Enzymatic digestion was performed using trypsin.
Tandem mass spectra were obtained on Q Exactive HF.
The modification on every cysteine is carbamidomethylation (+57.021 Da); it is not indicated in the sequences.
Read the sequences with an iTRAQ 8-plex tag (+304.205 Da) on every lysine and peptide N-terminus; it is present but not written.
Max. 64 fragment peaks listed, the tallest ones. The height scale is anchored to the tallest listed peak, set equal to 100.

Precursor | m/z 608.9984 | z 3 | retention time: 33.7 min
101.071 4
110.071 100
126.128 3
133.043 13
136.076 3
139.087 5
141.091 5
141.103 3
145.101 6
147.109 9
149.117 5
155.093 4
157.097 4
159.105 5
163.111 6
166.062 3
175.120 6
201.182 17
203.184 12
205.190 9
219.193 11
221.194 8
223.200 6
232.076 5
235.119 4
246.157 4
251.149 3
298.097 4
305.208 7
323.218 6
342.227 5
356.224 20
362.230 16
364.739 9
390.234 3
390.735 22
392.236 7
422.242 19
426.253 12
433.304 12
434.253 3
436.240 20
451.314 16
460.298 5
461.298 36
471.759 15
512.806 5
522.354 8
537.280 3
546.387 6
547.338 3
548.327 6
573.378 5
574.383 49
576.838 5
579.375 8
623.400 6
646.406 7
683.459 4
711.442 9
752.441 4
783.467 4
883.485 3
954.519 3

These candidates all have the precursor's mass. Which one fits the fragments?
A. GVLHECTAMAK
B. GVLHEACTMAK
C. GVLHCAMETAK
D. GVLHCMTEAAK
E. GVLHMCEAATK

GVLHCAMETAK, candidate C. b and y ion matches: 7 for A, 7 for B, 14 for C, 9 for D and 7 for E.

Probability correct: 0.99
Interpreted peaks:
imm(H) 110.071
b3 574.383
b2 461.298
b5++ 436.240
b4++ 356.224
b1 362.230
y1 451.314
b6++ 471.759
imm(C(cam)) 133.043
a2 433.304
b4 711.442
y2 522.354
tag ion 305.208
y3 623.400
a3 546.387
internal CA 232.076
y4 752.441
internal HC 298.097
y5 883.485
internal LH 251.149
b7++ 537.280
y6 954.519